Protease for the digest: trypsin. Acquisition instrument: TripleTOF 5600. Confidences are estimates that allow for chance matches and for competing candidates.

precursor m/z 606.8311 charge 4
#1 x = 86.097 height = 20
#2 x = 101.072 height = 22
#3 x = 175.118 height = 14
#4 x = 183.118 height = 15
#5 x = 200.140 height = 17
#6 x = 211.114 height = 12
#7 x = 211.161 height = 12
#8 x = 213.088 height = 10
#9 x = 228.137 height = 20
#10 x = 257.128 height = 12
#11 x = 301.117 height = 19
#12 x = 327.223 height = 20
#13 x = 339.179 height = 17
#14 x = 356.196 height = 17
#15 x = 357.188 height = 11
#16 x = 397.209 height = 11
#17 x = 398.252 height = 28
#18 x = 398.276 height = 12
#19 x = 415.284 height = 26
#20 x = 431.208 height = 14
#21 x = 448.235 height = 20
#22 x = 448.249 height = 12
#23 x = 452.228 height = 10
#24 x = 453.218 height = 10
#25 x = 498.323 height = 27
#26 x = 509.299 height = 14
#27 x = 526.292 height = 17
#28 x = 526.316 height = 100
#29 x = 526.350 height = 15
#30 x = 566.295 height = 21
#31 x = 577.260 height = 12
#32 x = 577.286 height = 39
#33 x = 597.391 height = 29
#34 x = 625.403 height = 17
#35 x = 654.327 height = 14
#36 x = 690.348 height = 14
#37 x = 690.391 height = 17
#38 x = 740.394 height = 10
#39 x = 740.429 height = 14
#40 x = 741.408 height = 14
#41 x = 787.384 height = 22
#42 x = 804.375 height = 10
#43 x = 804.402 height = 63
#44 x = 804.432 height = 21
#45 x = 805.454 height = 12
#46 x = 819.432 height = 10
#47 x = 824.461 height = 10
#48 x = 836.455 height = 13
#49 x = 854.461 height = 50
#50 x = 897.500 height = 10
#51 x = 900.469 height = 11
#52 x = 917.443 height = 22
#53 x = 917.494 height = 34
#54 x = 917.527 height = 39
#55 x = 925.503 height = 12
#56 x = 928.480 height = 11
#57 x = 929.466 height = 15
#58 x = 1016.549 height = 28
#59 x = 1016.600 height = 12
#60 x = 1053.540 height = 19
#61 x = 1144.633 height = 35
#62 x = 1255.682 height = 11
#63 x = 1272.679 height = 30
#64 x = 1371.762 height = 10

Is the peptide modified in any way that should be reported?
Yes: carbamidomethylation on C20.

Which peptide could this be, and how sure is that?
RVAAQVDGGAQVQQVLNIEC[+57.0215]LR, 0.99

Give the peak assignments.
86.097 (Imm-L/I), 101.072 (Imm-Q), 175.118 (y_1), 200.140 (int(QV-28)), 228.137 (int(QV)), 257.128 (int(QQ)), 301.117 (int(DGGA)), 356.196 (int(QVQ)), 398.252 (b_4), 431.208 (y_3-17), 448.235 (y_3), 526.316 (b_5), 577.286 (y_4), 690.348 (y_5), 740.394 (b_7), 741.408 (y_12-18^2), 787.384 (y_6-17), 804.402 (y_6), 854.461 (b_9), 897.500 (a_10), 900.469 (y_16^2), 917.494 (y_7), 925.503 (b_10), 1016.549 (y_8), 1053.540 (b_11), 1144.633 (y_9), 1272.679 (y_10), 1371.762 (y_11)

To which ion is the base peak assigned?
It is b_5 at m/z 526.316: the first 5 residues (RVAAQ), charge 1+.

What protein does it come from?
AP-2 complex subunit alpha-1 (AP2A1, O95782), residues 811 to 832.

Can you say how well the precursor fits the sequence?
The mass error is +10.3 ppm, as the calculated m/z is 606.8249.

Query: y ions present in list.
y1, y3, y4, y5, y6, y7, y8, y9, y10, y11 and y16.